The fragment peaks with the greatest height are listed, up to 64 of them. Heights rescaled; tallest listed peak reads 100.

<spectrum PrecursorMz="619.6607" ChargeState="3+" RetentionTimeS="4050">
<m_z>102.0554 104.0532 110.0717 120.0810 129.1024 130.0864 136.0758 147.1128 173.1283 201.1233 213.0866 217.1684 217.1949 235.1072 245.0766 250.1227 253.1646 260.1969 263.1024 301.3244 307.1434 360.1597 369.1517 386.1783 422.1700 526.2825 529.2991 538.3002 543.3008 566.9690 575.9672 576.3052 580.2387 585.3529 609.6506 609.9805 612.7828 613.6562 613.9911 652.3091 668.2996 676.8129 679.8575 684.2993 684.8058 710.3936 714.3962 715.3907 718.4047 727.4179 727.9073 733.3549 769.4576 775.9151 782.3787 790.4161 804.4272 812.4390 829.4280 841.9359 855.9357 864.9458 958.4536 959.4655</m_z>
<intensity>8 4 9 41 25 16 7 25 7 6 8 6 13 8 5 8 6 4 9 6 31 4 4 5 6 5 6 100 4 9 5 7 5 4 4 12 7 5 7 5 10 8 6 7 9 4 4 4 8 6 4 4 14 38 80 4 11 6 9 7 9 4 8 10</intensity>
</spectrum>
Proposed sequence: GGDRIPADLRIISAN[Deamidated]GCK (prob. 0.99)
PTMs: deamidation on N15; Elemental formula: C77H133N25O26S; Calculated monoisotopic mass: 1855.9574 Da; Precursor mass error: +1.5 ppm; Backbone bonds with an ion: 10 of 17; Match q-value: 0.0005; Precursor neutral mass: 1855.960 Da
Ions assigned:
129.10 y1-H2O
130.09 y1-NH3
147.11 y1
173.13 int. IS-CO
201.12 int. IS
250.12 y2
307.14 y3
369.15 b4-NH3
386.18 b4
422.17 y4
526.28 b10^2
529.30 y10-H2O^2
538.30 y10^2
543.30 y15^3
580.24 y6
613.66 p-H2O^3
613.99 p-H2O^3 M+1
679.86 y13^2
718.40 b14^2
775.92 b15^2
782.38 b8
804.43 b16^2
855.94 b17^2

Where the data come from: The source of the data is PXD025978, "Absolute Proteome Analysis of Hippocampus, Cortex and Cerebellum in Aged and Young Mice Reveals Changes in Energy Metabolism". Organism of origin: Mus musculus. Recorded for this sample: strain: C57BL/10J; extract: SDS lysate, MED FASP LysC and trypsin digest. Protein cleavage by trypsin. The peptide ions were fragmented by HCD; the mass spectrometer was Q Exactive HF.